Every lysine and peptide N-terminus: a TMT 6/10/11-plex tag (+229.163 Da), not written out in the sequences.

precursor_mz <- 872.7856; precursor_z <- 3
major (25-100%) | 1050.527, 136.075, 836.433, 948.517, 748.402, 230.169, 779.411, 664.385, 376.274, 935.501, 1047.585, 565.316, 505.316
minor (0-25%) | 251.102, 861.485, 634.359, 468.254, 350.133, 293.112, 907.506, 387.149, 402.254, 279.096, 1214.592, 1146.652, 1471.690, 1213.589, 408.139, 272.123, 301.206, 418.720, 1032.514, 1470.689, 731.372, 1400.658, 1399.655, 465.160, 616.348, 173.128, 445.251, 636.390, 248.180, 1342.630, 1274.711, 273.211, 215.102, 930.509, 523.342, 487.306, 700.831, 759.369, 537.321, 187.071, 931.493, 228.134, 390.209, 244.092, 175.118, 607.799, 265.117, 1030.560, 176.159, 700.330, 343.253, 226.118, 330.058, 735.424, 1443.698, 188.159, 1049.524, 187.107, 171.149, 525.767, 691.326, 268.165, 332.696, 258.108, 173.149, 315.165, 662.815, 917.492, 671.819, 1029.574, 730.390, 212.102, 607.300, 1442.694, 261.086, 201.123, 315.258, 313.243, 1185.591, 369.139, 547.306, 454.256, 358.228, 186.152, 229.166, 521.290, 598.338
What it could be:
1. ATYVDGVDYEGAVVSINEEK 99%
Modified residues: only the fixed ones | Calculated mass: 2615.3372 Da | Precursor mass error: -0.9 ppm | Backbone bonds with an ion: 19 of 19 | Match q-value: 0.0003 | Protein: Survival motor neuron protein (Smn, Q9VV74) | Species: Drosophila melanogaster | Precursor neutral mass: 2615.335 Da | Residues the ladder does not order: none
Explained peaks: 1050.527 b8, 136.075 imm Y, 836.433 b6, 948.517 y6, 748.402 y4, 230.169 tag ion, 779.411 b5, 664.385 b4, 376.274 y1, 935.501 b7, 1047.585 y7, 565.316 b3, 505.316 y2, 251.102 internal DY-CO, 861.485 y5, 634.359 y3, 350.133 internal YEG, 293.112 internal YE, 907.506 a7, 387.149 internal DGVD, 402.254 b2, 279.096 internal DY, 1214.592 b9 13C, 1146.652 y8, 1471.690 b12 13C, 1213.589 b9, 408.139 internal DYE, 272.123 internal VDG, 301.206 b1, 1032.514 b8-H2O, 1470.689 b12, 731.372 y4-NH3, 1400.658 b11 13C, 1399.655 b11, 465.160 internal DYEG, 616.348 y3-H2O, 173.128 internal SI-CO, 636.390 a4, 1342.630 b10, 1274.711 y10, 273.211 a1, 215.102 internal VD, 930.509 y6-H2O, 487.306 y2-H2O, 537.321 a3, 187.071 internal EG, 931.493 y6-NH3, 228.134 internal IN, 244.092 internal NE, 265.117 internal TY, 1030.560 y7-NH3, 1443.698 a12 13C, 187.107 internal VS, 258.108 internal EGA, 315.165 internal SIN, 917.492 b7-H2O, 1029.574 y7-H2O, 730.390 y4-H2O, 1442.694 a12, 201.123 internal SI, 1185.591 a9, 547.306 b3-H2O

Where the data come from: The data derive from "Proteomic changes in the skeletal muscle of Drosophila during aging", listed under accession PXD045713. Taxon: Drosophila melanogaster. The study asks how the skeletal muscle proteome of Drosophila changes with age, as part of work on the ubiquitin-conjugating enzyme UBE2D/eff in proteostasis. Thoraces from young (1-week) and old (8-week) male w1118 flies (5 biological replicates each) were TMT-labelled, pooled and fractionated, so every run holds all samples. Experimental condition: run type: fraction series; strain: w1118; material: thorax (skeletal muscle), male; mixed conditions: age 1 week and 8 weeks; fraction: 4. Protein cleavage by trypsin. Instrument used: Orbitrap Fusion. Fragmentation used: HCD.